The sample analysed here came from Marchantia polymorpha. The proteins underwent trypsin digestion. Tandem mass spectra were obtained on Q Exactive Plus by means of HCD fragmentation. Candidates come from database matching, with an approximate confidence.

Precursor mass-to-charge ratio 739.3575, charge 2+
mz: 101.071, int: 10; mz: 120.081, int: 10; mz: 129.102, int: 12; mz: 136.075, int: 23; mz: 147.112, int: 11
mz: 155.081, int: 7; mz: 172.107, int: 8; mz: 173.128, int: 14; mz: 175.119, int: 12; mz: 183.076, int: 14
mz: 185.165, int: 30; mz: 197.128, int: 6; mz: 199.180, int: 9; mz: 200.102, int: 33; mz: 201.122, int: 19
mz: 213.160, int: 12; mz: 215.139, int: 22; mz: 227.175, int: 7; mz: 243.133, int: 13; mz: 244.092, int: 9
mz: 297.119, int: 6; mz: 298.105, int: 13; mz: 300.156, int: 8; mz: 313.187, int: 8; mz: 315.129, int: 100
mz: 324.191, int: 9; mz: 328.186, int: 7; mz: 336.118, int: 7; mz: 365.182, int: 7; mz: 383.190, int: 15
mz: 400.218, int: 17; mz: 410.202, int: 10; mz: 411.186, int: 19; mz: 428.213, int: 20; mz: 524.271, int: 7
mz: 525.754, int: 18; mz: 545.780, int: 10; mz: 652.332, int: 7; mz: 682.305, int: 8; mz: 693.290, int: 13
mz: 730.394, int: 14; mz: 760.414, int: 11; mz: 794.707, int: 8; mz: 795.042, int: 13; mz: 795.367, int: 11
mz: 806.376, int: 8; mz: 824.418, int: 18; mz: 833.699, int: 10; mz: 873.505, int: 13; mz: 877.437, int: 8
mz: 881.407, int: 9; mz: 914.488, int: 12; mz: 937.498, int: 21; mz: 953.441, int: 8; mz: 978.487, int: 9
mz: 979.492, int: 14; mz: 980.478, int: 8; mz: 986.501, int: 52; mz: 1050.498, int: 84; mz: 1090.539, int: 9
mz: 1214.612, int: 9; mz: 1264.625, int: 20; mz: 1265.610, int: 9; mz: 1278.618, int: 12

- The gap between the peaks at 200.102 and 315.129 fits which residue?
  Peak-to-peak difference 115.027; matches aspartate (D), residue mass 115.027.

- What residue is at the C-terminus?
  That is arginine (R).

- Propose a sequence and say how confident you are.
  AQDLPFIQNM[Oxidation]ER
ID confidence: 99%

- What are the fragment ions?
  b3+ 315.13, y8+ 1050.50, y8-CH4SO+ 986.50, b2+ 200.10, b4+ 428.21, b4-NH3+ 411.19, y8++ 525.75, a4+ 400.22, b2-NH3+ 183.08, b3-NH3+ 298.11, y5+ 693.29, y1+ 175.12, y10+ 1278.62, imm(Q) 101.07, imm(F) 120.08, b4-H2O+ 410.20, y10-CH4SO+ 1214.61, a2+ 172.11, y7+ 953.44, y6+ 806.38, b3-H2O+ 297.12

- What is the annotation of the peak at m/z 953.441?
  The peak at m/z 953.441 belongs to y7+, i.e. the last 7 residues (FIQNMER), charge 1+.